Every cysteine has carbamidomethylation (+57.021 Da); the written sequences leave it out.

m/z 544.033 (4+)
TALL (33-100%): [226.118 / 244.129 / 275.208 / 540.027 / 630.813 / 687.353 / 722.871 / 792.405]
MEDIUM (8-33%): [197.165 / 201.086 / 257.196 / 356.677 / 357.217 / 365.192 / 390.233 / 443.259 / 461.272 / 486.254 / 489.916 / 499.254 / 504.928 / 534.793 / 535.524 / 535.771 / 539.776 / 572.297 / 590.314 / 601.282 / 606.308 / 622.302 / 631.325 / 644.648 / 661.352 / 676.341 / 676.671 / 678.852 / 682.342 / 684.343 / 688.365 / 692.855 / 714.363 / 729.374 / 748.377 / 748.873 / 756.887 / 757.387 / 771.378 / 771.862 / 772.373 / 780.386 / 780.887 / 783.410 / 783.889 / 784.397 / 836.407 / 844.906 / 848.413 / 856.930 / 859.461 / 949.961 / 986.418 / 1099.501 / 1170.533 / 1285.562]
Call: KLDKEN[+0.9840]ALDRAEQAEADKK, probability 0.50; alternatively KLDKEN[+0.9840]AIDRAEQAEADKK, probability 0.50
These differ only by I and L, which have the same mass.
Measured neutral mass: 2172.103 Da
Matched peaks for the leading candidate: 275.208 (y2) | 390.233 (y3) | 461.272 (y4) | 590.314 (y5) | 661.352 (y6) | 630.813 (y11²⁺) | 687.353 (y12²⁺) | 722.871 (y13²⁺) | 780.386 (y14²⁺) | 844.906 (y15²⁺) | 606.308 (y16³⁺) | 644.648 (y17³⁺) | 682.342 (y18³⁺) | 357.217 (b3) | 729.374 (b6) | 365.192 (b6²⁺) | 692.855 (b12²⁺) | 756.887 (b13²⁺) | 504.928 (b13³⁺) | 792.405 (b14²⁺) | 856.930 (b15²⁺) | 949.961 (b17²⁺) | 676.341 (b18³⁺) | 257.196 (y2-H2O) | 443.259 (y4-H2O) | 572.297 (y5-H2O) | 772.373 (y7-NH3) | 622.302 (y11-NH3²⁺) | 714.363 (y13-NH3²⁺) | 771.378 (y14-H2O²⁺) | 771.862 (y14-NH3²⁺) | 356.677 (b6-NH3²⁺) | 684.343 (b12-NH3²⁺) | 748.377 (b13-NH3²⁺) | 783.410 (b14-H2O²⁺) | 783.889 (b14-NH3²⁺) | 848.413 (b15-NH3²⁺) | 539.776 (prec-NH3⁴⁺) | 201.086 (int(AE)) | 244.129 (int(DK)) | 486.254 (int(LDKE)) | 540.027 (prec-NH3⁴⁺ iso1) | 676.671 (b18³⁺ iso1) | 748.873 (b13-NH3²⁺ iso1) | 757.387 (b13²⁺ iso1) | 780.887 (y14²⁺ iso1) | 784.397 (b14-NH3²⁺ iso1)

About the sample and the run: The sample is from Homo sapiens. Recorded for this sample: material: saphenous vein tissue; clinical group: normal saphenous vein; extract: 4 M guanidine hydrochloride extract. Fragmentation | HCD.